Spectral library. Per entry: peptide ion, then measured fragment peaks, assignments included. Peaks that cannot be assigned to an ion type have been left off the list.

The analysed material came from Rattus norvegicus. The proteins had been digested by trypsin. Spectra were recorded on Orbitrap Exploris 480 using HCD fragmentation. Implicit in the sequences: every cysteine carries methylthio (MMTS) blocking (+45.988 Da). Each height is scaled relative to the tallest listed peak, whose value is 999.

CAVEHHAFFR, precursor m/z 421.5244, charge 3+
110.071  999 (imm. H)
120.081  316 (imm. F)
122.009  197 (a1)
175.118  176 (y1)
193.046  247 (a2)
221.042  98 (b2)
339.179  119 (y5^2+)
407.709  238 (y6^2+)
463.225  148 (y7-H2O^2+)
469.256  121 (y3)
472.229  171 (y7^2+)
521.763  269 (y8^2+)
540.293  284 (y4)
557.283  146 (y9^2+)
677.352  428 (y5)
814.414  95 (y6)
Probability correct: 0.99

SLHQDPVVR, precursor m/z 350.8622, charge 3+
110.071  384 (imm. H)
112.087  70 (imm. R-NH3)
158.093  98 (y1-NH3)
173.129  178 (a2)
175.119  999 (y1)
183.112  132 (b2-H2O)
201.124  71 (b2)
235.659  163 (y4^2+)
274.188  637 (y2)
291.139  101 (b5^2+)
320.172  71 (b3-H2O)
373.257  274 (y3)
381.151  132 (internal HQD)
470.309  425 (y4)
563.260  114 (b5-H2O)
581.266  291 (b5)
Probability correct: 0.99

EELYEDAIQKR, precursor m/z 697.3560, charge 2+
136.076  704 (imm. Y)
175.119  460 (y1)
231.097  259 (a2)
241.083  238 (b2-H2O)
259.092  931 (b2)
354.163  177 (b3-H2O)
372.176  278 (b3)
431.269  145 (y3)
511.767  333 (y8^2+)
568.311  484 (y9^2+)
615.399  332 (y5)
688.347  997 (prec-H2O^2+)
730.420  660 (y6)
859.464  994 (y7)
1022.528  999 (y8)
Probability correct: 0.99